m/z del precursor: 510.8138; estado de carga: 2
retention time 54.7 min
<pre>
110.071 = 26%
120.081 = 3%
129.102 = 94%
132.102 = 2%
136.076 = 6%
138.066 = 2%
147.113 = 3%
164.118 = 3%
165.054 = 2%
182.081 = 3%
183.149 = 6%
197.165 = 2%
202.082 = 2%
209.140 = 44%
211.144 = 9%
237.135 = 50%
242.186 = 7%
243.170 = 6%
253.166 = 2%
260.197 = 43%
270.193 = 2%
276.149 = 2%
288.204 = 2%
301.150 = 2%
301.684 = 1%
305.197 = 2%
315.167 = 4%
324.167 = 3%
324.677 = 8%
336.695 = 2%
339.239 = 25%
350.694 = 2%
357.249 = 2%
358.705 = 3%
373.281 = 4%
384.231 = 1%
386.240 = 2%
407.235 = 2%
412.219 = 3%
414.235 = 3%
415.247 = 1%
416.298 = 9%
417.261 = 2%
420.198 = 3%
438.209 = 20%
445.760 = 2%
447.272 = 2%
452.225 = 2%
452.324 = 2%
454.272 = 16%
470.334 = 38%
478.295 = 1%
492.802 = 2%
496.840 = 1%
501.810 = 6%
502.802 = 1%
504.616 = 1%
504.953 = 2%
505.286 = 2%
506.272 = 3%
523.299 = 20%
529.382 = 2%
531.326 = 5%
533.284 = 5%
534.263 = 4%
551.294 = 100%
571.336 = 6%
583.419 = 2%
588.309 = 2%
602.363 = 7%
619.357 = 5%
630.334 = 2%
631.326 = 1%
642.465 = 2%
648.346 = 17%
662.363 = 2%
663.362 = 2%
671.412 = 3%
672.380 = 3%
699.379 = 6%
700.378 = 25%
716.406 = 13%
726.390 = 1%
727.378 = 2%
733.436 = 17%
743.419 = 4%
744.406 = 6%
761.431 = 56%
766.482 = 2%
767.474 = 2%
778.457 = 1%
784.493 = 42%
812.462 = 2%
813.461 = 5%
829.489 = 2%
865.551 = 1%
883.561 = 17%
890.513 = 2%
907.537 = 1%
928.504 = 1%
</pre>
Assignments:
imm(H): 110.071
y1: 132.102
internal IP-CO: 183.149
internal SN: 202.082
a2: 209.140
internal IP: 211.144
b2: 237.135
y2-H2O: 242.186
y2-NH3: 243.170
y2: 260.197
b5++: 276.149
internal VSN: 301.150
internal SNI: 315.167
b3: 324.167
b6++: 324.677
internal PLK: 339.239
y3: 373.281
internal SNIP: 412.219
internal VSNI: 414.235
b4-H2O: 420.198
b4: 438.209
y4-H2O: 452.324
y4: 470.334
parent-H2O++: 501.810
a5: 523.299
b5-H2O: 533.284
b5-NH3: 534.263
b5: 551.294
y5: 583.419
b6-H2O: 630.334
b6-NH3: 631.326
b6: 648.346
a7: 733.436
b7-H2O: 743.419
b7-NH3: 744.406
b7: 761.431
y7-H2O: 766.482
y7: 784.493
y8-H2O: 865.551
y8: 883.561
Hits: {"HVSNIPLKL": "99%"}
Modifications: none
Bond coverage: 8 of 8
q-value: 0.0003
Protein: LLGL scribble cell polarity complex component 2 (LLGL2, Q6P1M3)
Protein's organism: Homo sapiens
Neutral mass: 1019.613 Da
Residues the ladder does not order: none

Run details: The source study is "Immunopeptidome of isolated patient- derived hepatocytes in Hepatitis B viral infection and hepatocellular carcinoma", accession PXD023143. The sample material stems from Homo sapiens. The sample: extract: HLA-I bound peptides (immunoprecipitation). A protease was not used on the sample before the peptides were measured. MS instrument: Orbitrap Fusion Lumos | fragmentation: HCD.